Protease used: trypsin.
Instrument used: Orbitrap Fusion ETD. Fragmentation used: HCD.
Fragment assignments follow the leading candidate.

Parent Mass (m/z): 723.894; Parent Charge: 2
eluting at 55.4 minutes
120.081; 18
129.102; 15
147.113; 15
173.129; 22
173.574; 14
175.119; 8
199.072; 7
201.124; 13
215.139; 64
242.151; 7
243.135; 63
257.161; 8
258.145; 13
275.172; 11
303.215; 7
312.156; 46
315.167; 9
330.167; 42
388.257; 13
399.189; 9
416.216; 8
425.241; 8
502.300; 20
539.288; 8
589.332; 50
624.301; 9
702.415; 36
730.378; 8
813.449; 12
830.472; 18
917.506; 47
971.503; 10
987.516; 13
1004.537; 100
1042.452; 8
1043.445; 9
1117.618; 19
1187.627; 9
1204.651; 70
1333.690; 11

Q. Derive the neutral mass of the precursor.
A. 1445.773 Da, the result of (m/z minus 1.00728) times 2.

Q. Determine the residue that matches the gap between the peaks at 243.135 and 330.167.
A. The gap equals 87.032 and corresponds to serine (S), which has a residue mass of 87.032.

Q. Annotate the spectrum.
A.
y1-H2O	129.10
y1	147.11
internal SL-CO	173.13
internal SL	201.12
a2	215.14
internal QL	242.15
b2	243.14
y2-H2O	257.16
y2-NH3	258.15
y2	275.17
b3-H2O	312.16
internal LSN	315.17
b3	330.17
y3	388.26
internal LSSQ	416.22
b4-H2O	425.24
y4	502.30
y5	589.33
y6	702.42
y7-NH3	813.45
y7	830.47
y8	917.51
y9-NH3	987.52
y9	1004.54
y10	1117.62
y11-NH3	1187.63
y11	1204.65
y12	1333.69

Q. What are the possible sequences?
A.
- IESLSSQLSNLQK: 0.99

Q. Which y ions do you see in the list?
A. y1, y2, y3, y4, y5, y6, y7, y8, y9, y10, y11 and y12.

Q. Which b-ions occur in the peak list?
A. b2 and b3.